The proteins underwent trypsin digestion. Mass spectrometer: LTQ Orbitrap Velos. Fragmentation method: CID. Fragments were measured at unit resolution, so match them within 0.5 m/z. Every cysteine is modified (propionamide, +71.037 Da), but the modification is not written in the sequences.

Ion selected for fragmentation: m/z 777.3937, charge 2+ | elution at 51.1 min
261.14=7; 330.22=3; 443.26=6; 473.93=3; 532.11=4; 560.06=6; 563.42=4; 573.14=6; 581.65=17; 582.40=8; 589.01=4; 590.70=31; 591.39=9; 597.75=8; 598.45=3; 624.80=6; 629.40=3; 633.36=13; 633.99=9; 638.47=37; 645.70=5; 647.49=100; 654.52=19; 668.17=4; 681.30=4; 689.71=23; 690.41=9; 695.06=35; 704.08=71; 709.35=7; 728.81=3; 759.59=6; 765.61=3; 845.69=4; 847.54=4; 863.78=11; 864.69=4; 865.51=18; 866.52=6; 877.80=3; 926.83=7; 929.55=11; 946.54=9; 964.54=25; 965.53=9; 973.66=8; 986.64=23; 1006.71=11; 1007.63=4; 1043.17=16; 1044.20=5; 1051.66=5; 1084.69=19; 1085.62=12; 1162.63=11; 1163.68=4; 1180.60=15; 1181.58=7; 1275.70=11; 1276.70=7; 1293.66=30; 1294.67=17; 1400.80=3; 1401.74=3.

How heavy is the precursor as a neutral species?
(m/z − 1.00728) × 2 = 1552.773 Da.

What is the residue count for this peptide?
The peptide has 16 residues.

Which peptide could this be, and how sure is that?
1. EGGHTVGAGVVSEIIE (confident, 99%)

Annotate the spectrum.
- y2, 261.14
- b6-H2O, 563.42
- y5, 590.70
- b7, 638.47
- b14(2+), 647.49
- y6, 689.71
- b15-H2O(2+), 695.06
- b15(2+) or y15-H2O(2+), 704.08
- b8, 709.35
- y8, 845.69
- b10-H2O, 847.54
- b10, 865.51
- b10 M+1, 866.52
- b11-H2O, 946.54
- b11, 964.54
- b11 M+1, 965.53
- y10, 973.66
- b12, 1051.66
- b13-H2O, 1162.63
- b13-H2O M+1, 1163.68
- b13, 1180.60
- b13 M+1, 1181.58
- b14-H2O, 1275.70
- b14-H2O M+1, 1276.70
- b14, 1293.66
- b14 M+1, 1294.67

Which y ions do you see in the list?
y2, y5, y6, y8 and y10.